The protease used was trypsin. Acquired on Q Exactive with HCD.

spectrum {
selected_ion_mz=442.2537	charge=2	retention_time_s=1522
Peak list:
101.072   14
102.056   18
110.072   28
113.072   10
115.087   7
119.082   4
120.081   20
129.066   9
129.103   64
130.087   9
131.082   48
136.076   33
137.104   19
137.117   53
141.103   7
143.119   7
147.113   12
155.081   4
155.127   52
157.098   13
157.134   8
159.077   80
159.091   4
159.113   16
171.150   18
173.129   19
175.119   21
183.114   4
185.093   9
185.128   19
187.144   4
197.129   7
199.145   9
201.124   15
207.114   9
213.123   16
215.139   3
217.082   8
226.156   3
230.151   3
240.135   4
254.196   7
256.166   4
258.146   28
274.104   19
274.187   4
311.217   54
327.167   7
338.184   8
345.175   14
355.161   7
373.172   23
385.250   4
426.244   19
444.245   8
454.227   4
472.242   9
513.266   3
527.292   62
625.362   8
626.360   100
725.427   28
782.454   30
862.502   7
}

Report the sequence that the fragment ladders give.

Precursor m/z = 442.2537, charge = 2+, neutral mass = 882.493 Da.

y fragments, read from the C-terminus, starting with one water and one proton (19.018):
y1 155.127: +136.109 = K(+8.01)
y2 254.196: +99.069 = V
y3 311.217: +57.021 = G
y4 426.244: +115.027 = D
y5 527.292: +101.048 = T
y6 626.360: +99.068 = V
y7 725.427: +99.067 = V
y8 782.454: +57.027 = G
What remains between the final y ion and the whole peptide (MH+)? 101.05 = T

b series from the N-terminal end, starting value H+ (1.007):
b2 159.077: +158.070 = a gap that could be A + S, or G + T
b3 258.146: +99.069 = V

So the match is TGVVTDGVK[Label:13C(6)15N(2)], and its mass works out to 882.490 Da.

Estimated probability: 0.99
Peaks accounted for:
155.127  y1
254.196  y2
311.217  y3
426.244  y4
527.292  y5
626.360  y6
725.427  y7
782.454  y8
159.077  b2
258.146  b3
137.117  y1-H2O
240.135  b3-H2O
131.082  a2
230.151  a3
129.103  int GV-CO
157.098  int GV
171.150  int VV-CO
173.129  int VT-CO
183.114  int VT-H2O
199.145  int VV
201.124  int VT
217.082  int TD
256.166  int GVV
274.104  int TDG
373.172  int VTDG